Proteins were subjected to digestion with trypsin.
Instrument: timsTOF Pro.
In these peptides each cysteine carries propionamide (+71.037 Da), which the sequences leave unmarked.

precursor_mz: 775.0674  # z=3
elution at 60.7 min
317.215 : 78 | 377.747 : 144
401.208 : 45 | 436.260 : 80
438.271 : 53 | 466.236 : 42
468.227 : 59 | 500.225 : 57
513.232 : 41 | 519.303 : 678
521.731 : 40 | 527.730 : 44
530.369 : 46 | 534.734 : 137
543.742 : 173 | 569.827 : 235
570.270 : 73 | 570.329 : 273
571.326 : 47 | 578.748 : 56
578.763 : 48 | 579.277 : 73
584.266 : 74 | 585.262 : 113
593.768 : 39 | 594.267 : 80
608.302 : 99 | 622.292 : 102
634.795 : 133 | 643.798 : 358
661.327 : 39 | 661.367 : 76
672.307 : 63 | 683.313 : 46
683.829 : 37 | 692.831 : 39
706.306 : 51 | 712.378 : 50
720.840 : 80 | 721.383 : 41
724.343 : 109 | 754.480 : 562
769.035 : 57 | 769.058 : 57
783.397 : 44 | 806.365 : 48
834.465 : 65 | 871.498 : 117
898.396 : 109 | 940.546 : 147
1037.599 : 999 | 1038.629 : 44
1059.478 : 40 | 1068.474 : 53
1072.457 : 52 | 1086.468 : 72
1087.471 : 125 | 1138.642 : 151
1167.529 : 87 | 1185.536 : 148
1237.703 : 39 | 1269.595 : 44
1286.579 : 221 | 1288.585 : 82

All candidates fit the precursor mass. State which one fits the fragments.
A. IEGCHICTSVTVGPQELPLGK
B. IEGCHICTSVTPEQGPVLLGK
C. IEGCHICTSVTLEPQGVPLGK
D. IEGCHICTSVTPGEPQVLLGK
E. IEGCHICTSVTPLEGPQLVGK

D (IEGCHICTSVTPGEPQVLLGK).

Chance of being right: 99%
Labelled peaks: 317.215 = y3, 377.747 = y7^2, 438.271 = int(PQVL), 500.225 = b8^2, 519.303 = y10^2, 534.734 = b9-H2O^2, 543.742 = b9^2, 569.827 = y11^2, 570.329 = y11^2 iso1, 584.266 = b10-H2O^2, 608.302 = int(PGEPQV), 634.795 = b11-H2O^2, 643.798 = b11^2, 683.313 = b12-H2O^2, 720.840 = b13^2, 724.343 = b6, 754.480 = y7, 769.058 = p-H2O^3, 898.396 = b7, 940.546 = y9, 1037.599 = y10, 1068.474 = b9-H2O, 1086.468 = b9, 1138.642 = y11, 1167.529 = b10-H2O, 1185.536 = b10, 1237.703 = y12, 1286.579 = b11